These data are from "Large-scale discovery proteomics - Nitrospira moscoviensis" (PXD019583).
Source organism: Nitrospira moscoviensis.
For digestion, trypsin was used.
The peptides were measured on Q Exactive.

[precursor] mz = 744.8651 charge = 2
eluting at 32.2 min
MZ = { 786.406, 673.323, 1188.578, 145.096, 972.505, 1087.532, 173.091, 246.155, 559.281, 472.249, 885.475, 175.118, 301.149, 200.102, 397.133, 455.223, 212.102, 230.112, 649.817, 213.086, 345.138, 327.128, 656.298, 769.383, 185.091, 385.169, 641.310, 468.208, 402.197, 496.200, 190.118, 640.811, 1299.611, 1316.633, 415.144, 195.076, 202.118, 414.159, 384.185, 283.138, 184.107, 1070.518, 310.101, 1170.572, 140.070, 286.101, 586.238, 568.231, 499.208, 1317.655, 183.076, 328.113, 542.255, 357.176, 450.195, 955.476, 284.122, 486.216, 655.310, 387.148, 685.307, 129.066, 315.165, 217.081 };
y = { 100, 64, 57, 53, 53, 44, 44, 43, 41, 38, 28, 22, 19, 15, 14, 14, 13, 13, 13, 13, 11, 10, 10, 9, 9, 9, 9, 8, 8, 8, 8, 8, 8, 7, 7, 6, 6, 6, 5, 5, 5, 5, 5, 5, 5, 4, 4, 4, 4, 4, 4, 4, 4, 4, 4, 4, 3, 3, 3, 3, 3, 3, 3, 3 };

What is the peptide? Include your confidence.
TAQTDSVLNSPEAR
Est. probability: 0.99

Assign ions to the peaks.
786.406	y7
673.323	y6
1188.578	y11
145.096	a2
972.505	y9
1087.532	y10
173.091	b2
246.155	y2
559.281	y5
472.249	y4
885.475	y8
175.118	y1
301.149	b3
200.102	int AQ
455.223	y4-NH3
212.102	int QT-H2O
230.112	int QT
649.817	y12-H2O++
345.138	int QTD
327.128	int QTD-H2O
656.298	y6-NH3
769.383	y7-NH3
185.091	int SP
385.169	b4-NH3
402.197	b4
1299.611	y12-NH3
1316.633	y12
202.118	int QT-CO
384.185	b4-H2O
283.138	b3-H2O
1170.572	y11-H2O
586.238	b6-H2O
499.208	b5-H2O
542.255	y5-NH3
955.476	y9-NH3
284.122	b3-NH3
655.310	y6-H2O
685.307	b7-H2O
315.165	int LNS
217.081	int TD

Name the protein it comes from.
N5-carboxyaminoimidazole ribonucleotide mutase (purE, A0A0K2GI72), residues 167 to 180.

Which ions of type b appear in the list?
b2, b3 and b4.

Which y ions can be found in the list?
y1, y2, y4, y5, y6, y7, y8, y9, y10, y11 and y12.